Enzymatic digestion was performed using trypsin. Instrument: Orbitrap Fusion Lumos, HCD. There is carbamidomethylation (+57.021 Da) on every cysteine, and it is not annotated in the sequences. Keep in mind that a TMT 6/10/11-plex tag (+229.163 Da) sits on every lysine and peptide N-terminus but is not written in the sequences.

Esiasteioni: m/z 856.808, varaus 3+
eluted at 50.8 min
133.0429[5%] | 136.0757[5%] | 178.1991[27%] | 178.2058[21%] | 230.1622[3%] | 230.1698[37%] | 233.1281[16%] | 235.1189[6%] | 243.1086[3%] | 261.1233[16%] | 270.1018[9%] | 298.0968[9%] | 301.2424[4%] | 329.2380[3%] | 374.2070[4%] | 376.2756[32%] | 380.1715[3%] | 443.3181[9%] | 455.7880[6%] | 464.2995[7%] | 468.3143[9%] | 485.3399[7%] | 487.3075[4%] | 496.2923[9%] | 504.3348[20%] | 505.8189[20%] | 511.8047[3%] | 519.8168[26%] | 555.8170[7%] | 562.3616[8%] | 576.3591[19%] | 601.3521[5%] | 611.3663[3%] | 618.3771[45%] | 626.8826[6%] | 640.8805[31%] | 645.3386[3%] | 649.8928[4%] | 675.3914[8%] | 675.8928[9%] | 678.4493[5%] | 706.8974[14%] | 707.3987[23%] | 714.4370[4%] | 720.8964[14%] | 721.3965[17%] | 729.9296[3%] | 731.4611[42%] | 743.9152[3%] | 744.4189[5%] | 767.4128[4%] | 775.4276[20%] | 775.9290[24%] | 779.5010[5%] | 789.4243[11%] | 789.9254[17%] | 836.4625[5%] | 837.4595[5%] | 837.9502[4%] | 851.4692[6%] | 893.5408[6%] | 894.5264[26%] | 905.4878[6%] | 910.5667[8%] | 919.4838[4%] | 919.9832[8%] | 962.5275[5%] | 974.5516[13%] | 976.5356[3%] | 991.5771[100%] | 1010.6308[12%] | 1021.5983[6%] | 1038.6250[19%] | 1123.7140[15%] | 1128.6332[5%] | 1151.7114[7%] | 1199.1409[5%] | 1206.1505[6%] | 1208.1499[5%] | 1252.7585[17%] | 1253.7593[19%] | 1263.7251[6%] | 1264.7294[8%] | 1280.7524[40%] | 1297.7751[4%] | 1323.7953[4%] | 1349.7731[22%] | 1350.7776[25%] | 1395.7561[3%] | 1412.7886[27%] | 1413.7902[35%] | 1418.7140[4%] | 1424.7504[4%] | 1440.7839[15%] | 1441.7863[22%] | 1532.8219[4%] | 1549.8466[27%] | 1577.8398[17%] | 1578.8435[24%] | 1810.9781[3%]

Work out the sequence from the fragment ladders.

The precursor sits at m/z 856.808 with charge 3+, so the neutral mass is 2567.402 Da.

y ions: C-terminus first, starting mass water plus a proton (19.018):
y1 376.2756: +357.2578 = K(+229.16)
y2 504.3348: +128.0592 = Q
y3 618.3771: +114.0423 = N
y4 731.4611: +113.0840 = L/I
y5 894.5264: +163.0653 = Y
y6 991.5771: +97.0507 = P
y7 1128.6332: +137.0561 = H
Difference between MH+ and the last y ion: 1439.78 = an unassigned stretch

b ions: N-terminus first, starting mass one proton (1.007):
b1 329.2380: +328.2307 = V with the terminal +229.16
b2 485.3399: +156.1019 = R
b 910.5667: +425.2268 = an unassigned stretch
b 1038.6250: +128.0583 = Q
b 1151.7114: +113.0864 = L/I
b 1280.7524: +129.0410 = E
b 1440.7839: +160.0315 = C(+57.02)
b 1577.8398: +137.0559 = H

Together the steps give VR(425.2268 Da)QLECHPYLNQK, with each open stretch written as its mass. Leu and Ile weigh the same, so both are written L.

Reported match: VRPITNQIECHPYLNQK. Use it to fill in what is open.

- PITN: calculated 425.227, observed 425.2268
The peptide's calculated mass is 2567.405 Da.

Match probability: 0.99
Ions assigned:
133.0429  C(cam) immonium
136.0757  Y immonium
230.1698  tag ion
233.1281  internal PY-CO
235.1189  internal HP
243.1086  internal NQ
261.1233  internal PY
270.1018  internal CH-CO
298.0968  internal CH
301.2424  a(1)+
329.2380  b(1)+
374.2070  internal PYL
376.2756  y(1)+
455.7880  b(6)++
468.3143  b(2)-NH3+
485.3399  b(2)+
487.3075  y(2)-NH3+
496.2923  y(6)++
504.3348  y(2)+
519.8168  b(7)++
576.3591  b(8)++
601.3521  y(3)-NH3+
618.3771  y(3)+
640.8805  b(9)++
678.4493  b(4)-NH3+
714.4370  y(4)-NH3+
720.8964  b(10)++
721.3965  b(10)++ iso1
731.4611  y(4)+
779.5010  b(5)-NH3+
789.4243  b(11)++
789.9254  b(11)++ iso1
837.9502  b(12)++
893.5408  b(6)-NH3+
894.5264  y(5)+
910.5667  b(6)+
919.4838  b(13)++
919.9832  b(13)++ iso1
974.5516  y(6)-NH3+
991.5771  y(6)+
1010.6308  a(7)+
1021.5983  b(7)-NH3+
1038.6250  b(7)+
1123.7140  a(8)+
1128.6332  y(7)+
1151.7114  b(8)+
1252.7585  a(9)+
1253.7593  a(9)+ iso1
1263.7251  b(9)-NH3+
1264.7294  b(9)-NH3+ iso1
1280.7524  b(9)+
1412.7886  a(10)+
1413.7902  a(10)+ iso1
1440.7839  b(10)+
1441.7863  b(10)+ iso1
1549.8466  a(11)+
1577.8398  b(11)+
1578.8435  b(11)+ iso1